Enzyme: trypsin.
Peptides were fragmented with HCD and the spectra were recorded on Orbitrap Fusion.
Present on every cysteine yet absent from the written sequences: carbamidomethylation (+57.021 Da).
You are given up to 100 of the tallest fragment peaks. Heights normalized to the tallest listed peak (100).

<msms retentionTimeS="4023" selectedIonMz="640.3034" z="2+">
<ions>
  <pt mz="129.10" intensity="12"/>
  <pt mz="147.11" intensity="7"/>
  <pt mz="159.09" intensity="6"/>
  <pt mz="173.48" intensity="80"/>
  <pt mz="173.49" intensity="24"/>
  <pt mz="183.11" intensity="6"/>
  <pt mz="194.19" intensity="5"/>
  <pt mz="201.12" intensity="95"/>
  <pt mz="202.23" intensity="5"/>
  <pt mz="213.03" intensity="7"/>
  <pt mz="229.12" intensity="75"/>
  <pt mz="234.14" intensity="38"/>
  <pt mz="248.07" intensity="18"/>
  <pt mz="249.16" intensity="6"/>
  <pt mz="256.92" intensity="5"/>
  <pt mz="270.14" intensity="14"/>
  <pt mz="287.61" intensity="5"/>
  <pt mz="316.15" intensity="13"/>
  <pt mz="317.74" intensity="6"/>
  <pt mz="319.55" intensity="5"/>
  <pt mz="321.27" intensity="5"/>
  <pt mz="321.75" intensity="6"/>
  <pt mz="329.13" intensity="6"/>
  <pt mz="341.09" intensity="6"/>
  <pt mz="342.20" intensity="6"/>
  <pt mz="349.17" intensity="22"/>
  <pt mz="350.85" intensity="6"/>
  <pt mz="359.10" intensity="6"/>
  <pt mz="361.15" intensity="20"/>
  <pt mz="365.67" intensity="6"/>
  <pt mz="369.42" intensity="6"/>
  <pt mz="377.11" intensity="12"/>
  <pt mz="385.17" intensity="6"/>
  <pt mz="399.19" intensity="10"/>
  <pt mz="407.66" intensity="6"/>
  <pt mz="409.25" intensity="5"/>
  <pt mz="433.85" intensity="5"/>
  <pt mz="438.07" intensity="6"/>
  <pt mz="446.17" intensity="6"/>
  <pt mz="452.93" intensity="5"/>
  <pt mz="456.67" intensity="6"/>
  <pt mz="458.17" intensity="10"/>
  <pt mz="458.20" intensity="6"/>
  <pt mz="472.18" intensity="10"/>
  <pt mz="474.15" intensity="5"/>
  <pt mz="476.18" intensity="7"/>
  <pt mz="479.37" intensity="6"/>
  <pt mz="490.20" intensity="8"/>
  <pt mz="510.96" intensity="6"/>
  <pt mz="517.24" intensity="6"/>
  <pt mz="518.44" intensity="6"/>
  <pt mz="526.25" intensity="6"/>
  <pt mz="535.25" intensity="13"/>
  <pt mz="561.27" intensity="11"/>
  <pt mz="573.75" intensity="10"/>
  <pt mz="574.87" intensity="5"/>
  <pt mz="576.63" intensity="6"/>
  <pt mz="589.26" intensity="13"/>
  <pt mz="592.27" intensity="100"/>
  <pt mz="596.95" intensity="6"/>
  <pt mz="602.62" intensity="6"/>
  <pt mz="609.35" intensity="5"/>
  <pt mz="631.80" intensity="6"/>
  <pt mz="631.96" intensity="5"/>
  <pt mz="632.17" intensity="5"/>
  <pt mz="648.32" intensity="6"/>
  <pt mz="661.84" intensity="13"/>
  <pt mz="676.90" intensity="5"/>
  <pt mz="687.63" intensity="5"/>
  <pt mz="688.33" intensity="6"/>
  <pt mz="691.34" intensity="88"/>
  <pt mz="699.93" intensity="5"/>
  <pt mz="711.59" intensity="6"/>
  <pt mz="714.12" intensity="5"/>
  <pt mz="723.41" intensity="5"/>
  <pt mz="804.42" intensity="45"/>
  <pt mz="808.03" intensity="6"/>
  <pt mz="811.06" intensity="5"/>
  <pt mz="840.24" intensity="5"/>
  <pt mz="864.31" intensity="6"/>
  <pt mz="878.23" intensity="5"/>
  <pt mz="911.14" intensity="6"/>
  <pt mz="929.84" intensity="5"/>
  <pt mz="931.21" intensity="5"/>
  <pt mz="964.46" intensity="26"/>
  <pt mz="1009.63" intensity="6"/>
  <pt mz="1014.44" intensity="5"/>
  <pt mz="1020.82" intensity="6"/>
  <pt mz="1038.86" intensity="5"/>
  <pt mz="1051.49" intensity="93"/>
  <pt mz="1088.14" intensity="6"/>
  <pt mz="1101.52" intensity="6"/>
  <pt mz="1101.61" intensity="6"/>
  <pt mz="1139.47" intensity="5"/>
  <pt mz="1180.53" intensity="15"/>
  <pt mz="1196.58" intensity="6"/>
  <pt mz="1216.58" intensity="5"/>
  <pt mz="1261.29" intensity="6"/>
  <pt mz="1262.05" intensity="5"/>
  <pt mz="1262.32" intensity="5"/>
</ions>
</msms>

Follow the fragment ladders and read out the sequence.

For the precursor at m/z 640.3034 in charge state 2+, the neutral mass is 1278.592 Da.

y series, read from the C-terminus, beginning at water plus a proton (19.018):
y1 147.11: +128.09 = K
y2 234.14: +87.03 = S
y3 349.17: +115.03 = D
y4 535.25: +186.08 = W
y5 592.27: +57.02 = G
y6 691.34: +99.07 = V
y7 804.42: +113.08 = L/I
y8 964.46: +160.04 = C(+57.02)
y9 1051.49: +87.03 = S
y10 1180.53: +129.04 = E
Intact peptide (MH+) less the final y ion: 99.07 = V

b ladder, read from the N-terminal end, beginning with a proton (1.007):
b2 229.12: +228.11 = a mass that would fit D + L/I, or E + V, or M + P
b3 316.15: +87.03 = S
b4 476.18: +160.03 = C(+57.02)
b5 589.26: +113.08 = L/I
b6 688.33: +99.07 = V

Peptide matched to the spectrum: VESCIVGWDSK, computed mass 1278.591 Da. These steps cannot tell L from I.

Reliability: confident, 99%
Fragment assignments: y1-18 (129.10); y1 (147.11); imm. W (159.09); a2 (201.12); b2 (229.12); y2 (234.14); int SC (248.07); b3 (316.15); y3 (349.17); int ESC-18 (359.10); int SCI (361.15); int ESC (377.11); int GWDS (446.17); b4-18 (458.17); int VGWD (458.20); b4 (476.18); int ESCI (490.20); y4-18 (517.24); y9^2+ (526.25); y4 (535.25); a5 (561.27); b5 (589.26); y5 (592.27); b6 (688.33); y6 (691.34); y7 (804.42); y8 (964.46); y9 (1051.49); y10 (1180.53)